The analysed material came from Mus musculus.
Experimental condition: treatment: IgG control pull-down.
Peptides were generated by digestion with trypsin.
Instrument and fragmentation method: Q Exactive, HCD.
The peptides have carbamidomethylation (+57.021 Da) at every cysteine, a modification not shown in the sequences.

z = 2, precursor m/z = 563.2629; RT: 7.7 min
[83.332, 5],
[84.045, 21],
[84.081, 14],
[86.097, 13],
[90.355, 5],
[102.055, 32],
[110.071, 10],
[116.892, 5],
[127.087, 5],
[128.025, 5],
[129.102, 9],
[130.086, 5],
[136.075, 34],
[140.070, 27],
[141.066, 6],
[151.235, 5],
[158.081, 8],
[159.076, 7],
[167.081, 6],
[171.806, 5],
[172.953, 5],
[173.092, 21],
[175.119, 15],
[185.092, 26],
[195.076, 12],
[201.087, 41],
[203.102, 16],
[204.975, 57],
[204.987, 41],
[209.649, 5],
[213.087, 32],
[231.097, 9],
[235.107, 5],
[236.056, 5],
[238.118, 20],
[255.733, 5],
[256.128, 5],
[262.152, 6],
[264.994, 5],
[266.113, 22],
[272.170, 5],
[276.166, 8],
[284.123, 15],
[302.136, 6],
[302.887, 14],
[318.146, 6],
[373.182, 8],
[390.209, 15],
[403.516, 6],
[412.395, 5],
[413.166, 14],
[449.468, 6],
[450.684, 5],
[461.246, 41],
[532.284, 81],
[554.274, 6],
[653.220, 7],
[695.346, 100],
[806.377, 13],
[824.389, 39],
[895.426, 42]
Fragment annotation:
m/z 175.119: y1
m/z 276.166: y2
m/z 390.209: y3
m/z 461.246: y4
m/z 532.284: y5
m/z 695.346: y6
m/z 824.389: y7
m/z 895.426: y8
m/z 231.097: b2
m/z 302.136: b3
m/z 373.182: y3-NH3
m/z 806.377: y7-H2O
m/z 213.087: b2-H2O
m/z 284.123: b3-H2O
m/z 413.166: b4-H2O
m/z 102.055: a1
m/z 203.102: a2
m/z 173.092: internal-TA
m/z 201.087: internal-AE
m/z 235.107: internal-YA
m/z 84.045: imm E-H2O
m/z 136.075: imm Y
Proposed peptides:
1. ETAEYAANTR (prob. 0.99)
PTMs: none | Calculated monoisotopic mass: 1124.5098 Da | Error: +1.3 ppm | Intensity explained: 59% | Cleavages seen: 8 of 9 | Taxon: Mus musculus | Observed mass: 1124.511 Da